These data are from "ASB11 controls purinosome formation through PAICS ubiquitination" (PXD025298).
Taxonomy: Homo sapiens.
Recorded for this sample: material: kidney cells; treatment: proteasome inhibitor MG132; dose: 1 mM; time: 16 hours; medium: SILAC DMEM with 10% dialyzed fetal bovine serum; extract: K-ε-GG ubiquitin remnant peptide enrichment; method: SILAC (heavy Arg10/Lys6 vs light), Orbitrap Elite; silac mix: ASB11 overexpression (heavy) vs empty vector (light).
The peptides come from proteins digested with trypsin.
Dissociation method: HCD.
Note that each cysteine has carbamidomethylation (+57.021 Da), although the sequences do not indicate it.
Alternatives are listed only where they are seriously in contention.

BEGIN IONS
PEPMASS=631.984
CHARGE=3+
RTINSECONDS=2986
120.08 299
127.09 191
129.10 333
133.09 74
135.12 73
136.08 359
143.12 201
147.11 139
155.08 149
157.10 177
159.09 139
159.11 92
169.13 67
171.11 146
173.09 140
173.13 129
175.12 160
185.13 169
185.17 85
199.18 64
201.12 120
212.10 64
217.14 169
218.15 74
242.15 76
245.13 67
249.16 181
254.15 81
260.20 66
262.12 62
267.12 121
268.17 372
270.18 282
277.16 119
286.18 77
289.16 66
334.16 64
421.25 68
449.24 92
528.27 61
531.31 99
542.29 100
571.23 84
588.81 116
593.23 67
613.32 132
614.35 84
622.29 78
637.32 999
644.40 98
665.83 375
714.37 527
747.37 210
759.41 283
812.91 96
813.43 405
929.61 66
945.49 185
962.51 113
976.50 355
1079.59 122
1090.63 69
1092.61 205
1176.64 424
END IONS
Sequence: GVLMYGPPGCGK(+114.04)TMLAK
ID confidence: leaning
Next best: GVLMYGPPGCGKTMLAK(+114.04) (doubtful)
These differ only in where the modification sits.
Protein match: 26S proteasome regulatory subunit 6B (PSMC4, P43686) | Residues: 201-217 | Organism: Homo sapiens | Precursor neutral mass: 1892.930 Da
Peak assignments for the leading candidate: 129.10 a(2); 136.08 Y immonium; 147.11 y(1); 157.10 b(2); 201.12 y(2)-NH3; 218.15 y(2); 270.18 b(3); 637.32 y(11)^2+; 665.83 y(12)^2+; 747.37 y(13)^2+